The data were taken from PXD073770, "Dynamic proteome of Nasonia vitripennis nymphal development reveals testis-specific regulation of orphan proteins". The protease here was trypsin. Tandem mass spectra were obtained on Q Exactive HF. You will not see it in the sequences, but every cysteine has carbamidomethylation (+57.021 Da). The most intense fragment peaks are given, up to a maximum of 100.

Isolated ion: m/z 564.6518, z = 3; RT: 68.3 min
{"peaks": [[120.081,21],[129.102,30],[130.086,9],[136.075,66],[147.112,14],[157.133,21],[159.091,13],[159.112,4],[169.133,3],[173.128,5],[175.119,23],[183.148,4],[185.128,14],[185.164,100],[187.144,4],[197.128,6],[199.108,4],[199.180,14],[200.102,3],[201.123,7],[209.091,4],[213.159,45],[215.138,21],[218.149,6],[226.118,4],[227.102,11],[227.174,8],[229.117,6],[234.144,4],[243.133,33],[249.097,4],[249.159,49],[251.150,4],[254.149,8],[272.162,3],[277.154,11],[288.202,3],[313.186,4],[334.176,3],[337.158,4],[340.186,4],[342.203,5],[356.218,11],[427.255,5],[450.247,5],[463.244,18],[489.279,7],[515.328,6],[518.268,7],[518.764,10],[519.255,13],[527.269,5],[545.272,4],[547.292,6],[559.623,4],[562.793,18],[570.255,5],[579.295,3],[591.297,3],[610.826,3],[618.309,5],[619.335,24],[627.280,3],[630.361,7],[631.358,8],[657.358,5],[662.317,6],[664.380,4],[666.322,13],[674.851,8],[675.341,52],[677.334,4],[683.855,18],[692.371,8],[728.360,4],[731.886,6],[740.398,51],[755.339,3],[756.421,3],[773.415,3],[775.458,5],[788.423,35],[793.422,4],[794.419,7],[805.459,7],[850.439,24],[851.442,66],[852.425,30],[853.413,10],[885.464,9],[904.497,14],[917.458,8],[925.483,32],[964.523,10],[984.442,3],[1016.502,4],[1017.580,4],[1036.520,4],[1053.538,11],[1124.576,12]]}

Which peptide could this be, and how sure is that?
LVLEIAQHLGENTVR - almost certain

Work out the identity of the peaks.
ion	m/z
a2	185.164
y6	675.341
y13++	740.398
b2	213.159
y7	788.423
y8	925.483
y11++	619.335
y1	175.119
y12++	683.855
y8++	463.244
y10++	562.793
y10	1124.576
LEI internal	356.218
y9	1053.538
y9-NH3++	518.764
y12-H2O++	674.851
y9-H2O++	518.268
y4	489.279
y13-NH3++	731.886
VLE internal	342.203
IAQH internal	450.247
LEIA internal	427.255
y9++	527.269
y9-NH3	1036.520
IAQ internal	313.186
y11-NH3++	610.826